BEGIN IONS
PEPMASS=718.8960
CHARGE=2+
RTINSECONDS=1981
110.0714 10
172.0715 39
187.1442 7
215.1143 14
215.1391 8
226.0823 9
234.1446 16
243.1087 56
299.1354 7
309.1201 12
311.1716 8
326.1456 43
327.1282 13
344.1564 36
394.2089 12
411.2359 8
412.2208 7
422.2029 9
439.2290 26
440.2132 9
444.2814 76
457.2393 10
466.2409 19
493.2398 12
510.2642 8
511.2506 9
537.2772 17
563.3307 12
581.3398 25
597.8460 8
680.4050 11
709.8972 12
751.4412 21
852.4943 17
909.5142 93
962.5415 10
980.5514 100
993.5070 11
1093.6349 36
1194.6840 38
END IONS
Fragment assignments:
mz,ion
110.0714,H immonium
172.0715,b2
187.1442,internal-TL-28
215.1143,a3
215.1391,internal-TL
226.0823,b3-17
234.1446,y2
243.1087,b3
326.1456,b4-18
327.1282,b4-17
344.1564,b4
439.2290,b5-18
440.2132,b5-17
444.2814,y4
457.2393,b5
510.2642,b6-18
511.2506,b6-17
537.2772,b12-17^2
563.3307,y5-18
581.3398,y5
597.8460,y12^2
680.4050,y6
709.8972,precursor-18^2
751.4412,y7
852.4943,y8
909.5142,y9
962.5415,y10-18
980.5514,y10
993.5070,b11
1093.6349,y11
1194.6840,y12
Putative peptide: NGATLAGTAVHPLSK
Posterior probability: 0.99
PTMs: none
Molecular formula: C62H105N19O20
Calculated monoisotopic mass: 1435.7783 Da
Error: -0.6 ppm
Share of listed intensity explained: 90%
Cleavages seen: 11 of 14
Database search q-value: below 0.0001
Source protein: Amino acid/amide ABC transporter substrate-binding protein, HAAT family (Pden_3957, A1B929)
Taxon: Paracoccus denitrificans
Precursor neutral mass: 1435.777 Da

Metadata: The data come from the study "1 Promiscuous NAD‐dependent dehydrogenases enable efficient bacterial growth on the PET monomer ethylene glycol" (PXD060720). Organism(s): Paracoccus denitrificans SD1. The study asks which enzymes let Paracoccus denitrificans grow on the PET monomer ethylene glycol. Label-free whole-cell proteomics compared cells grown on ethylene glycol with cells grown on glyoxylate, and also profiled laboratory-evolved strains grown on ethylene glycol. Conditions of this sample: material: cells. The sample was digested using trypsin. Note that the data were acquired on Orbitrap Exploris 480 with HCD fragmentation.